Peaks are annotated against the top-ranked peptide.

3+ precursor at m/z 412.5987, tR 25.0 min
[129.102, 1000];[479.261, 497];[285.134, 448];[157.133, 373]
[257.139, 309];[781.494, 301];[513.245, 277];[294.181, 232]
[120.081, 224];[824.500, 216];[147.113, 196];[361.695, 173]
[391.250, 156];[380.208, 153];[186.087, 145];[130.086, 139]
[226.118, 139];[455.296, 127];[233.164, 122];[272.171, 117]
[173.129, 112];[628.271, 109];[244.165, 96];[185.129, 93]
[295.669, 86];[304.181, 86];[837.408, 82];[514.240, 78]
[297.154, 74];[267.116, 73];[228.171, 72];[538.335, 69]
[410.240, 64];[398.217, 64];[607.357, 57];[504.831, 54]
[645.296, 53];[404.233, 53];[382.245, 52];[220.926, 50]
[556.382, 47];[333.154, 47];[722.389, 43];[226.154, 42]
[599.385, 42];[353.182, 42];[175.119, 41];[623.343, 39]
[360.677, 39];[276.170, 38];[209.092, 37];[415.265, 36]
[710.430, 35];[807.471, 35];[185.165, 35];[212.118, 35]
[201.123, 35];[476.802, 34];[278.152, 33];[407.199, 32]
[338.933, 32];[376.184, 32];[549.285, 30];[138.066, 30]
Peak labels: [(129.102, "y1-H2O"), (130.086, "y1-NH3"), (147.113, "y1"), (157.133, "a2"), (185.129, "b2"), (226.154, "y2-H2O"), (244.165, "y2"), (297.154, "int(PQA)"), (391.250, "y7^2+"), (410.240, "int(PQAI)"), (455.296, "b4"), (476.802, "y8^2+"), (538.335, "int(PQAIK)"), (556.382, "y5"), (781.494, "y7")]
Plausible peptides: {"ALVK(+43.01)PQAIKPK": 0.50, "ALVKPQAIK(+43.01)PK": 0.30, "(+43.01)-ALVKPQAIKPK": 0.10}

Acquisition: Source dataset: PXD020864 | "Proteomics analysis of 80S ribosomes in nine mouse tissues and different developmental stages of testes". organism=Mus musculus. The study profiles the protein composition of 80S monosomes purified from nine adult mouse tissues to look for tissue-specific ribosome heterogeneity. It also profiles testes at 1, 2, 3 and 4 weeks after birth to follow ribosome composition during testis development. Sample conditions: material: liver; time: adult; extract: 80S ribosome (monosome) proteins. The proteins underwent trypsin digestion. Recorded with HCD fragmentation (instrument: Orbitrap Fusion Lumos).